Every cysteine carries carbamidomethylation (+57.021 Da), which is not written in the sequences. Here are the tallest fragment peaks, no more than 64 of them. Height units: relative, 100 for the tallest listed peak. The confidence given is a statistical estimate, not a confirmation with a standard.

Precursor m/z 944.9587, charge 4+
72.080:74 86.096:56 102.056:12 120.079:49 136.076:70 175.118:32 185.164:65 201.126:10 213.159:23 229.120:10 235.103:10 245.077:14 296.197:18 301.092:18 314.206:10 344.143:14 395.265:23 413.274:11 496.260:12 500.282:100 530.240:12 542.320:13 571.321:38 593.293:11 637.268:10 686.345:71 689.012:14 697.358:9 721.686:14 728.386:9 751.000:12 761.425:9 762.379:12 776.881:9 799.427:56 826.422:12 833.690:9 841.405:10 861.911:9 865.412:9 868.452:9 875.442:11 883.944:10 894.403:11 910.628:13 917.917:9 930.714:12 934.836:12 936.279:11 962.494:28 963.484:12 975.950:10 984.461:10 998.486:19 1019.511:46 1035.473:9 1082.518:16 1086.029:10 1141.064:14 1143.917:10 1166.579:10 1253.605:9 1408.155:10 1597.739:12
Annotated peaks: 175.118 -> y1 | 500.282 -> y4 | 571.321 -> y5 | 686.345 -> y6 | 799.427 -> y7 | 962.494 -> y8 | 1019.511 -> y9 | 1166.579 -> y10 | 1253.605 -> y11 | 213.159 -> b2 | 314.206 -> b3 | 413.274 -> b4 | 542.320 -> b5 | 728.386 -> b7 | 875.442 -> b8 | 697.358 -> b13++ | 1408.155 -> b27++ | 296.197 -> b3-H2O | 395.265 -> b4-H2O | 1082.518 -> b21-NH3++ | 185.164 -> a2 | 245.077 -> int(ED) | 344.143 -> int(VED) | 72.080 -> immonium V | 86.096 -> immonium L/I | 102.056 -> immonium E | 120.079 -> immonium F | 136.076 -> immonium Y
Possible peptides:
1. LVTVEEGFPQHGVGAEICASVVEDSFGYLDAPVER	strong
Molecular formula: C167H254N42O56S; Share of listed intensity explained: 69%; Bond coverage: 16 of 34; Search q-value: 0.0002; Measured neutral mass: 3775.806 Da; Order not fixed by the main ion series: L1-V2, E6-G7, P9-V13, G14-D24, P32-E34

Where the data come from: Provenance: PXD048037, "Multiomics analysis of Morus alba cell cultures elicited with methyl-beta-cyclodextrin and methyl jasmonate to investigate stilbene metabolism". This one is from Morus alba. Sample conditions: material: suspension culture cells; extract: total protein, phenol extraction, tryptic digest; treatment: control (unelicited); time: 24 h. Proteins were subjected to digestion with trypsin. Recorded with CID fragmentation (instrument: 6550 iFunnel Q-TOF LC/MS).